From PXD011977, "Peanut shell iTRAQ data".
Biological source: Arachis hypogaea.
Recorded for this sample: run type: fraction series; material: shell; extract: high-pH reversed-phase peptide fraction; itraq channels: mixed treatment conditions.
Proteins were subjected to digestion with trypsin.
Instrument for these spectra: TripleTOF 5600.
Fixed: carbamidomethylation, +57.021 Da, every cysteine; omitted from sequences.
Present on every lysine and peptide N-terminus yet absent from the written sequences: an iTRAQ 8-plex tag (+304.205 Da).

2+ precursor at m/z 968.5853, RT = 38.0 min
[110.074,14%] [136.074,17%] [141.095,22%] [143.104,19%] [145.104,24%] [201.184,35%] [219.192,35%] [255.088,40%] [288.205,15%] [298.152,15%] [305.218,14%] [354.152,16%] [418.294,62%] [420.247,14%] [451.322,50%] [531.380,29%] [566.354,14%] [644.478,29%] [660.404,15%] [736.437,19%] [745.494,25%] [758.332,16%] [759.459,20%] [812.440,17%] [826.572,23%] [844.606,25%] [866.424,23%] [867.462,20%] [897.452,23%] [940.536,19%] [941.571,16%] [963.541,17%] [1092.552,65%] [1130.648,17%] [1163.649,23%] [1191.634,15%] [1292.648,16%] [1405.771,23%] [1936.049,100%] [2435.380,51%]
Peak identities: 451.322 y1 +K | 566.354 y2 +D | 1092.552 y6 | 1191.634 y7 +V | 1405.771 y9 +LT | 418.294 b1 +L | 531.380 b2 +I | 826.572 b5-H2O
Peptide call: LILTVPDQWDK [99%]
Modifications: only the fixed ones | Calculated mass: 1935.1291 Da | Precursor mass error: +13.9 ppm | Bonds covered: 6 of 10 | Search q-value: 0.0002 | Observed mass: 1935.156 Da | Residues the ladder does not order: L3-T4, P6-W9